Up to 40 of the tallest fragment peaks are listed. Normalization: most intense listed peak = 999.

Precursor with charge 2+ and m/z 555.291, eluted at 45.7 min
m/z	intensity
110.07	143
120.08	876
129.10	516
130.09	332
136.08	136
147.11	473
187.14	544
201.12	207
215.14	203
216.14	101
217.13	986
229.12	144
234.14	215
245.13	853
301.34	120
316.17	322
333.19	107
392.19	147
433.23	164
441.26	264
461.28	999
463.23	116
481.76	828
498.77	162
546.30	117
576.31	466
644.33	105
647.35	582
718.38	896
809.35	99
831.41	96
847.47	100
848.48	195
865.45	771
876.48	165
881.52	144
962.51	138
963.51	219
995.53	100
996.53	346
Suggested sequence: FPFAAN(deam)SRAK
Probability correct: 99%
Lower-ranked matches: none found
Formula: C51H76N14O14 | Explained intensity: 72% | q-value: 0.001 | Measured neutral mass: 1108.567 Da | Residues whose order the peaks leave open: S7-A9
Explained peaks:
110.07	143	?
120.08	876	Imm-F
129.10	516	y1-H2O
130.09	332	y1-NH3
136.08	136	?
147.11	473	y1
187.14	544	?
201.12	207	y2-NH3
215.14	203	?
216.14	101	?
217.13	986	a2
229.12	144	?
234.14	215	?
245.13	853	b2
301.34	120	?
316.17	322	internal-PFA
333.19	107	?
392.19	147	b3
433.23	164	y8(2+)
441.26	264	?
461.28	999	y4
463.23	116	b4
481.76	828	y9(2+)
498.77	162	?
546.30	117	?
576.31	466	y5
644.33	105	?
647.35	582	y6
718.38	896	y7
809.35	99	?
831.41	96	?
847.47	100	?
848.48	195	?
865.45	771	y8
876.48	165	?
881.52	144	?
962.51	138	y9
963.51	219	?
995.53	100	?
996.53	346	?

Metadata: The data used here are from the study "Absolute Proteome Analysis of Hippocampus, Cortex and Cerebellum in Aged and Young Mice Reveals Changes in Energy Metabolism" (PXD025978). The analysed material came from Mus musculus. Recorded for this sample: strain: C57BL/10J; extract: SDS lysate, MED FASP LysC and trypsin digest. Protease for the digest: trypsin. Instrument = Q Exactive HF; fragmentation = HCD.